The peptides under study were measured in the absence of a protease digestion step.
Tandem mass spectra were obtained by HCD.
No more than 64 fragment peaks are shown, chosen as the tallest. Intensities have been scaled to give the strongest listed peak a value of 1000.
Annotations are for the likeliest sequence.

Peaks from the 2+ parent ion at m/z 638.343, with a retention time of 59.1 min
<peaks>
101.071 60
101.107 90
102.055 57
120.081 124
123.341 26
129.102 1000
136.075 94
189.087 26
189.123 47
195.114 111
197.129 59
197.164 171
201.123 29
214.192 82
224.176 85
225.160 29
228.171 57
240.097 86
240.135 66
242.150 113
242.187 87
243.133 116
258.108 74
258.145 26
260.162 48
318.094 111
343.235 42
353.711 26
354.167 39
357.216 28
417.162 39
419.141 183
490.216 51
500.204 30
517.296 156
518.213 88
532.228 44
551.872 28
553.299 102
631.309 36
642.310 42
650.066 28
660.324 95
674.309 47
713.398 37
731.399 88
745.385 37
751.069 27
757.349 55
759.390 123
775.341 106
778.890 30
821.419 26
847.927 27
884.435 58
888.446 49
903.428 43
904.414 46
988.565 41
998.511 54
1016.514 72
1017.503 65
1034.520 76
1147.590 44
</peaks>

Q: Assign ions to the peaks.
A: 260.162 y2, 517.296 y4, 731.399 y6, 1034.520 y9, 1147.590 y10, 242.187 b2, 343.235 b3, 660.324 b6, 759.390 b7, 242.150 y2-H2O, 243.133 y2-NH3, 224.176 b2-H2O, 225.160 b2-NH3, 642.310 b6-H2O, 998.511 b9-H2O, 101.107 a1, 214.192 a2, 318.094 int. SDD, 357.216 int. VKE, 417.162 int. SDDV, 419.141 int. TSDD, 101.071 imm Q, 102.055 imm E

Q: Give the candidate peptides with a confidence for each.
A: KLTSDDVKEQI (very strong)

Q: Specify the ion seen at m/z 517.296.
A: Peak at m/z 517.296, assigned y4: the last 4 residues (KEQI), charge 1+.

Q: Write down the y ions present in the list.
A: y2, y4, y6, y9 and y10.